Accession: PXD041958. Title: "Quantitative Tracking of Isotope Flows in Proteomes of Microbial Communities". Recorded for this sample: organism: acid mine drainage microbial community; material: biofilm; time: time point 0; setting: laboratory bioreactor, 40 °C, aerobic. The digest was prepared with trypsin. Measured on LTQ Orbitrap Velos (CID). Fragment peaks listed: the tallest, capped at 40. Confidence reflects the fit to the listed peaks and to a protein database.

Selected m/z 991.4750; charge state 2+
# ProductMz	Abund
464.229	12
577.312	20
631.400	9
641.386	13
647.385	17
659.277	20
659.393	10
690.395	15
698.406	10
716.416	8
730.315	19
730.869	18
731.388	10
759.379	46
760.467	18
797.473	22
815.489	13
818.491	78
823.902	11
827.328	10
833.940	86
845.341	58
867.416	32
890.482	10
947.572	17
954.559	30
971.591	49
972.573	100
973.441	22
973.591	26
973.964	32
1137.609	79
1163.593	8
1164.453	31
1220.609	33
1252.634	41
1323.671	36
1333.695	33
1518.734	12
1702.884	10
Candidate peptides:
- FTSQ(+0.98)GHADFGDKILSAMR (98%)
PTMs: deamidation on Q4; Theoretical neutral mass: 1980.9364 Da; Error: -0.5 ppm; Bonds covered: 11 of 17; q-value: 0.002; Residues whose order the peaks leave open: F1-T2, F9-D11, S15-R18
Ion assignments: y10 (1137.61) | y7 (818.49) | b8 (845.34) | y14^2+ (759.38) | y11 (1252.63) | y12 (1323.67) | y16^2+ (867.42) | b11 (1164.45) | y5 (577.31) | b6 (659.28) | b7 (730.32) | y13^2+ (730.87) | y6 (690.40) | y4 (464.23) | b14 (1518.73) | y15^2+ (823.90) | b8-H2O (827.33)